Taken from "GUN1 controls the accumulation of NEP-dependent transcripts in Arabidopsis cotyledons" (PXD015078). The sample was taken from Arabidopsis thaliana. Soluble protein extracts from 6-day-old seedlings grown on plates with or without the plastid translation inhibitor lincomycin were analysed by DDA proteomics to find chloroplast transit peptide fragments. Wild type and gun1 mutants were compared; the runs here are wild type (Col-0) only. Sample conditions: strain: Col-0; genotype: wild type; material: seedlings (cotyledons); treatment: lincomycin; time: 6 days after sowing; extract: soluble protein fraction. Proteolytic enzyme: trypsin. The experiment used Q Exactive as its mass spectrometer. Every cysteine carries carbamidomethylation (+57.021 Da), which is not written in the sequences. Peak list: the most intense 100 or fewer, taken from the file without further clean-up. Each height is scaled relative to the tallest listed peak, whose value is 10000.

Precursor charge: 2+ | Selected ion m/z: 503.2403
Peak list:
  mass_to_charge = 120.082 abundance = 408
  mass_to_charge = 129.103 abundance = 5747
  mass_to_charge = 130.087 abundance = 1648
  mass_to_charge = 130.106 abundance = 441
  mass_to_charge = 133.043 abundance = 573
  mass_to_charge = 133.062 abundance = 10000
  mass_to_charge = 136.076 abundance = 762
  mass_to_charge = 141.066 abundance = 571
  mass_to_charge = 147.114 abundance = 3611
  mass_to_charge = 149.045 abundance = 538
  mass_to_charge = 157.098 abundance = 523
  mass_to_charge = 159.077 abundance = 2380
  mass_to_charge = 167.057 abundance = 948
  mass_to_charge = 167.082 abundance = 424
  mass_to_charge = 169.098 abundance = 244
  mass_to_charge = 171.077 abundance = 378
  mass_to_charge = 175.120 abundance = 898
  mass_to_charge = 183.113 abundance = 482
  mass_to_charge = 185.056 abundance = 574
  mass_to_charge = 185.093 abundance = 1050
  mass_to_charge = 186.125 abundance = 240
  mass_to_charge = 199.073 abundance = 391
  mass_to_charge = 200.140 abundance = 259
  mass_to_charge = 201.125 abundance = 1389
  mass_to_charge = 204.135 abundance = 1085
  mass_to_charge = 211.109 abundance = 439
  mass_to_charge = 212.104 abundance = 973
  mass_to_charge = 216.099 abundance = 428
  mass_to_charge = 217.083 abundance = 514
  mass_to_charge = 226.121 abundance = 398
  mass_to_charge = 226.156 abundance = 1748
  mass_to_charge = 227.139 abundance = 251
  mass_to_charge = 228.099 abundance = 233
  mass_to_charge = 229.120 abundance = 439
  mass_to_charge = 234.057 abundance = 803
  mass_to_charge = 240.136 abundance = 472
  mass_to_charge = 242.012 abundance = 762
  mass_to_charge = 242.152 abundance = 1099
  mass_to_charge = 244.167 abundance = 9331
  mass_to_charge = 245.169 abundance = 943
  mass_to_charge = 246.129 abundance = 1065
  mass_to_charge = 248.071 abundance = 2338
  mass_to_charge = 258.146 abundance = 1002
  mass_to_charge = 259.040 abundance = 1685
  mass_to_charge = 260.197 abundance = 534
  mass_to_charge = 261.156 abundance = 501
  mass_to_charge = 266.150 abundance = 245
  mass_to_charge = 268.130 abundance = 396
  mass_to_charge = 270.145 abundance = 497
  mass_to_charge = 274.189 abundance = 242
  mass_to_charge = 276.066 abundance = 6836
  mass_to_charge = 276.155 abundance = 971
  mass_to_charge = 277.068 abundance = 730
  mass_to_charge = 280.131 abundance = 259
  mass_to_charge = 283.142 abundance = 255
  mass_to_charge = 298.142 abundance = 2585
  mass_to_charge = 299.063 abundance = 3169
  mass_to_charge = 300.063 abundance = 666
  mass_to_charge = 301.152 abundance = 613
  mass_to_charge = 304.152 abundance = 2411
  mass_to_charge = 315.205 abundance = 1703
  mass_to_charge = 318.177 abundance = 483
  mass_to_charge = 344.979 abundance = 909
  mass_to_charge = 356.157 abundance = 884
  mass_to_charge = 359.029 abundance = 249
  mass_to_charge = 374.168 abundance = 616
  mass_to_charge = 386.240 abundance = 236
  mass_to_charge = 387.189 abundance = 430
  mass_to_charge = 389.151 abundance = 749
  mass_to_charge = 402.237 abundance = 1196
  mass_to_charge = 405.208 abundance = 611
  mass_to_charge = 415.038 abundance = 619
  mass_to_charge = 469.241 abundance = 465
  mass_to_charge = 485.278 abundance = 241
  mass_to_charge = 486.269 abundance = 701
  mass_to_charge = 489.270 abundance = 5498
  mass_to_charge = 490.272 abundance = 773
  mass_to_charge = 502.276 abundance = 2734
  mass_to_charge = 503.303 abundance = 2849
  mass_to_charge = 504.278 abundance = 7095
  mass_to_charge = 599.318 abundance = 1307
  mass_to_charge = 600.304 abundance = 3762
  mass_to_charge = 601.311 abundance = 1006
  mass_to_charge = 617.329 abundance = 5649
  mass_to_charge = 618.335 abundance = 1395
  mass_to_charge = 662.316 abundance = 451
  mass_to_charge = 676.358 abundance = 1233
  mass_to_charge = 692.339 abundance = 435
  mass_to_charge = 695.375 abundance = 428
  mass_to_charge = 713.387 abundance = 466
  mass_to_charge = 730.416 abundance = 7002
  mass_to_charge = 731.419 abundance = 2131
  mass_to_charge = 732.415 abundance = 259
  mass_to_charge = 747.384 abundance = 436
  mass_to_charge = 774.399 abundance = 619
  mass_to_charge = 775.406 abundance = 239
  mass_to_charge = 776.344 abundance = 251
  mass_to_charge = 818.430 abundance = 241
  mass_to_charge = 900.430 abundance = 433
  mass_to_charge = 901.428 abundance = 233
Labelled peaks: y1 = 147.11, y2 = 244.17, y3 = 315.21, y4 = 402.24, y5 = 489.27, y6 = 617.33, y7 = 730.42, b2 = 276.07, b3 = 389.15, y1-H2O = 129.10, y1-NH3 = 130.09, y2-H2O = 226.16, y2-NH3 = 227.14, y6-H2O = 599.32, y6-NH3 = 600.30, y7-NH3 = 713.39, a2 = 248.07, int. SA-H2O = 141.07, int. SA = 159.08, int. AP = 169.10, int. QS = 216.10, int. LQ = 242.15, int. QSSA = 374.17, C(cam) immonium = 133.04, y1-H2O isotope = 130.11, y2 isotope = 245.17, b2 isotope = 277.07, y5 isotope = 490.27, y6-NH3 isotope = 601.31, y6 isotope = 618.34, y7 isotope = 731.42
Peptide candidates:
#1 DCLQSSAPK (99%)
Share of listed intensity explained: 52%
Backbone bonds with an ion: 7 of 8
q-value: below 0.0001